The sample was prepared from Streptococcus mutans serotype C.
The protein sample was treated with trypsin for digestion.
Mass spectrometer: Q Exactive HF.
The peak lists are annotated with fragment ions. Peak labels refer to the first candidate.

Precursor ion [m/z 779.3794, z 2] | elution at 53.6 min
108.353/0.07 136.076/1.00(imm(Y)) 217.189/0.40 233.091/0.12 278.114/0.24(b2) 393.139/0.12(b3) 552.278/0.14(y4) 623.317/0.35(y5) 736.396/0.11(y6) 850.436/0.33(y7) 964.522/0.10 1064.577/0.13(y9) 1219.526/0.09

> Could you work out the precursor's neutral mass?
A neutral mass of 1556.744 Da follows from (m/z − 1.00728) × 2.

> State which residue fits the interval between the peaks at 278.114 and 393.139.
With a residue mass of 115.027, aspartate (D) matches the gap of 115.025.

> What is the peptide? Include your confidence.
YNDTTLNLANQYK (confidence 99%)

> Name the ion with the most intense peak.
Peak m/z 136.076 -> imm(Y): the immonium ion of tyrosine.

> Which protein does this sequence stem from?
Polysaccharide deacetylase family protein (IGS65_003395, A0AAX1K4G2), residues 245 to 257.